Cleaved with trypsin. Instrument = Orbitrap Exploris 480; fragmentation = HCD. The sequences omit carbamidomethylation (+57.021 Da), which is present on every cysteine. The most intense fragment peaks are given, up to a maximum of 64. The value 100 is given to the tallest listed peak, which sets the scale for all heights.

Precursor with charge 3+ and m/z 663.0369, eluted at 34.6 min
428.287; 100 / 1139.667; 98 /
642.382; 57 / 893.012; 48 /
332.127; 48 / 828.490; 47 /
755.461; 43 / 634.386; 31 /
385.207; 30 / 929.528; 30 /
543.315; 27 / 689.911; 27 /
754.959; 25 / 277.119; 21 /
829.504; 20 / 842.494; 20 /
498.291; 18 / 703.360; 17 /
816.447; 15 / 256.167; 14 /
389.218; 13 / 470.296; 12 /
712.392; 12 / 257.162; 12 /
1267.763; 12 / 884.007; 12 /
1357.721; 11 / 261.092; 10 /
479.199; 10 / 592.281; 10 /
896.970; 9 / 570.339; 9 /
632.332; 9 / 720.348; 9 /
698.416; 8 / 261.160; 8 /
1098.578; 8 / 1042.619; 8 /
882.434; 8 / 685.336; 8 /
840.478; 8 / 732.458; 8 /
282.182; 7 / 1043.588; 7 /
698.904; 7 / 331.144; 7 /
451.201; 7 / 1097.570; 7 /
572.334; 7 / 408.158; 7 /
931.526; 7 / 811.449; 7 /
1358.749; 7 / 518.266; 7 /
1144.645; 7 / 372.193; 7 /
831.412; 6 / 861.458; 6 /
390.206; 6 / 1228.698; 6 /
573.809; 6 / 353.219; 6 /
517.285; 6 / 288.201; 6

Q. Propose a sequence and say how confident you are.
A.
1. AMEFLQKPLSSLVDPIAK [99%]

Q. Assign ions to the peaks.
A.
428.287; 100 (y4+) / 1139.667; 98 (y11+) /
642.382; 57 (y6+) / 893.012; 48 (y16++) /
332.127; 48 (b3+) / 828.490; 47 (y15++) /
755.461; 43 (y7+) / 634.386; 31 (y12++) /
385.207; 30 (internal PLSS) / 929.528; 30 (y9+) /
543.315; 27 (y5+) / 689.911; 27 (?) /
754.959; 25 (y14++) / 277.119; 21 (internal EF) /
829.504; 20 (?) / 842.494; 20 (y8+) /
498.291; 18 (internal PLSSL) / 703.360; 17 (?) /
816.447; 15 (?) / 256.167; 14 (?) /
389.218; 13 (internal FLQ) / 470.296; 12 (?) /
712.392; 12 (?) / 257.162; 12 (internal QK) /
1267.763; 12 (y12+) / 884.007; 12 (y16-H2O++) /
1357.721; 11 (?) / 261.092; 10 (internal ME) /
479.199; 10 (b4+) / 592.281; 10 (b5+) /
896.970; 9 (?) / 570.339; 9 (y11++) /
632.332; 9 (?) / 720.348; 9 (?) /
698.416; 8 (y13++) / 261.160; 8 (internal FL) /
1098.578; 8 (?) / 1042.619; 8 (y10+) /
882.434; 8 (?) / 685.336; 8 (?) /
840.478; 8 (?) / 732.458; 8 (?) /
282.182; 7 (internal PIA) / 1043.588; 7 (?) /
698.904; 7 (?) / 331.144; 7 (?) /
451.201; 7 (a4+) / 1097.570; 7 (?) /
572.334; 7 (?) / 408.158; 7 (internal MEF) /
931.526; 7 (?) / 811.449; 7 (?) /
1358.749; 7 (?) / 518.266; 7 (?) /
1144.645; 7 (?) / 372.193; 7 (?) /
831.412; 6 (b7-NH3+) / 861.458; 6 (?) /
390.206; 6 (?) / 1228.698; 6 (?) /
573.809; 6 (?) / 353.219; 6 (?) /
517.285; 6 (?) / 288.201; 6 (?)

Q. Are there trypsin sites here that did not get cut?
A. It has none.

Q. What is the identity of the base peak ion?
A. You are looking at y4+ at m/z 428.287, which corresponds to the last 4 residues (PIAK), charge 1+.

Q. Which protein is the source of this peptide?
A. Uncharacterized protein (MXAN_7389, Q1CVS7), residues 32 to 49.

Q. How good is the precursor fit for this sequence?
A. The deviation from the calculated m/z of 663.0359 is +1.5 ppm.